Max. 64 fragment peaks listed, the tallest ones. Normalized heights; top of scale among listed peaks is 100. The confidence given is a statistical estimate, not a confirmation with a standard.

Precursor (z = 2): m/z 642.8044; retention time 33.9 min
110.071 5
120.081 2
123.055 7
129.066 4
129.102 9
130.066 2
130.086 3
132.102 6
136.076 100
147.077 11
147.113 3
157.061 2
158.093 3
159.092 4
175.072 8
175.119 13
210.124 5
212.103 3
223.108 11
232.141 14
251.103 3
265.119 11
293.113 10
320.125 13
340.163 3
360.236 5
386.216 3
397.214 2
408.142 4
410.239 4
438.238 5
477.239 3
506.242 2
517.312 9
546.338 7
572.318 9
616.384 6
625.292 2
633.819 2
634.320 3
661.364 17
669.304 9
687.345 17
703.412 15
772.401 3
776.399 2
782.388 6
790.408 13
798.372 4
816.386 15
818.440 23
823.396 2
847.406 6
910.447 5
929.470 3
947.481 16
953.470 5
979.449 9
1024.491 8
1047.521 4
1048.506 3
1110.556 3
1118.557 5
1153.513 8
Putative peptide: YPNQIYEAMR (prob. 0.99)
Elemental formula: C57H85N15O17S | Calculated monoisotopic mass: 1283.5969 Da | Mass error: -2.0 ppm | Explained intensity: 31% | Bonds covered: 7 of 9
Peak identities: 175.12 is y1 +R, 506.24 is y4 +EAM, 669.30 is y5 +Y, 782.39 is y6 +I, 910.45 is y7 +Q, 1024.49 is y8 +N, 979.45 is b8, 158.09 is y1-NH3, 340.16 is int. PNQ, 477.24 is int. IYEA, 136.08 is Imm-Y

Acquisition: The proteins underwent trypsin digestion. The spectra were recorded with HCD fragmentation.